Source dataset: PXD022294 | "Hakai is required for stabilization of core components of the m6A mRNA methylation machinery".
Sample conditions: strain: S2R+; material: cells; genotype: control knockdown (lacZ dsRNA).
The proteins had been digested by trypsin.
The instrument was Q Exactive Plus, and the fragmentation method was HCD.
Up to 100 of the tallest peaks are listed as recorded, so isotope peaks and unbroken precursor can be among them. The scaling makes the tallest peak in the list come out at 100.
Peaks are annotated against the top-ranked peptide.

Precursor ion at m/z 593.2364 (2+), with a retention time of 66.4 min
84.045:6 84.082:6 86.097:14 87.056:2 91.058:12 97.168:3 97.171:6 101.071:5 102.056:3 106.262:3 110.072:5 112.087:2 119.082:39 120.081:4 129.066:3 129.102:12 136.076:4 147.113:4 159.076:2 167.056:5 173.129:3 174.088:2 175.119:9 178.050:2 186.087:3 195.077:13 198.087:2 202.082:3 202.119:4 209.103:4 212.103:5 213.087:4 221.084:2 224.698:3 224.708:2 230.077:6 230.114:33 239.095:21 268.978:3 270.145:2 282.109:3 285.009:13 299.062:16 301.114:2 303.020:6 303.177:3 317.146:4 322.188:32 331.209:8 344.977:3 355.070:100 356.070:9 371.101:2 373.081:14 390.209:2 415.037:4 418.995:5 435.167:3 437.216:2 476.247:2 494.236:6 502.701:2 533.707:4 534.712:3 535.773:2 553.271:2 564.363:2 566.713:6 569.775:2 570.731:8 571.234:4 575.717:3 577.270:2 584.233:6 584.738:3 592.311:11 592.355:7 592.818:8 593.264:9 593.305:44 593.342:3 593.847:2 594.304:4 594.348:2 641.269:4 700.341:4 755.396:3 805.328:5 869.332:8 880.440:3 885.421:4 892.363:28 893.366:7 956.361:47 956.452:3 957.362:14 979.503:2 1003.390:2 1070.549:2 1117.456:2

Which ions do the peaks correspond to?
m/z 175.119: y_1 +R
m/z 322.188: y_2 +F
m/z 437.216: y_3 +D
m/z 494.236: y_4 +G
m/z 641.269: y_5 +M(ox)
m/z 869.332: y_6 +C(nem)
m/z 435.167: y_6^2
m/z 956.361: y_7 +S
m/z 230.114: b_2 +TQ
m/z 317.146: b_3 +S
m/z 577.270: y_5-CH4SO
m/z 805.328: y_6-CH4SO
m/z 892.363: y_7-CH4SO
m/z 533.707: y_8-H2O^2
m/z 212.103: b_2-H2O
m/z 213.087: b_2-NH3
m/z 202.119: a_2
m/z 584.233: parent-H2O^2
m/z 84.045: imm Q-NH3
m/z 101.071: imm Q
m/z 112.087: imm R-NH3
m/z 120.081: imm F
m/z 584.738: parent-H2O^2+i
m/z 893.366: y_7-CH4SO+i
m/z 957.362: y_7+i

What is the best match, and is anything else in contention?
TQSC(nem)M(ox)GDFR (firm, 99%)

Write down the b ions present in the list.
b2 and b3.

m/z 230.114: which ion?
That's b_2 at m/z 230.114, in other words the first 2 residues (TQ), charge 1+.

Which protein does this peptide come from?
Protein clueless (clu, A1ZAB5), residues 1280 to 1288.

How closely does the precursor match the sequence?
Error in ppm: -0.7 (calculated m/z 593.2368).